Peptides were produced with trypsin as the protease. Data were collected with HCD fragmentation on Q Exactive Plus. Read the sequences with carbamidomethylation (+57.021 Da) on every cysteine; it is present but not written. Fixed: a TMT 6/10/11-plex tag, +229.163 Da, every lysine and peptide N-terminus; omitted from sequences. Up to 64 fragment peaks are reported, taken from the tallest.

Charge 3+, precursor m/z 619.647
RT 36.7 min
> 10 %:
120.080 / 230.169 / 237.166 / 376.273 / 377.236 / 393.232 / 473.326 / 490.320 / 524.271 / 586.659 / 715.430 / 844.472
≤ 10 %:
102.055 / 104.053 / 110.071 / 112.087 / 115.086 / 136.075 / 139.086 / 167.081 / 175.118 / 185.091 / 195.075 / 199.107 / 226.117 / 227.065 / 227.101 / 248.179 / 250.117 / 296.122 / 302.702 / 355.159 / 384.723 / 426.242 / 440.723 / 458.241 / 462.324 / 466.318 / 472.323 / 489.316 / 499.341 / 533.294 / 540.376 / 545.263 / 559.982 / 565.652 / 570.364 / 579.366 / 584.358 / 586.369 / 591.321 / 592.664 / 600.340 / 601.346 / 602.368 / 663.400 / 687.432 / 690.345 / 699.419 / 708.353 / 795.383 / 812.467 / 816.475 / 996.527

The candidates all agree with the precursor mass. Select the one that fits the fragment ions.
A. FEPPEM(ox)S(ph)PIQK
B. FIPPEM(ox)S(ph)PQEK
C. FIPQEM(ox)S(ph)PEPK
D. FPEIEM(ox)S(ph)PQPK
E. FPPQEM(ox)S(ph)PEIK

Option: C; peptide: FIPQEM(ox)S(ph)PEPK. Tally of matched b and y ions: 2 for A, 3 for B, 9 for C, 4 for D and 2 for E.

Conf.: very high
Fragment matches: 473.326 (y_2+), 490.320 (b_2+), 230.169 (cleaved tag), 376.273 (y_1+), 844.472 (b_5+), 715.430 (b_4+), 377.236 (b_1+), 237.166 (y_2++), 120.080 (F immonium), 699.419 (y_4+), 227.101 (int PE), 199.107 (int PE-CO), 584.358 (y_3-H2O+), 226.117 (int PQ), 462.324 (a_2+), 355.159 (int PQE), 102.055 (E immonium), 602.368 (y_3+), 384.723 (y_5-H3PO4++), 687.432 (a_4+), 816.475 (a_5+), 458.241 (y_6-H3PO4++), 104.053 (M immonium)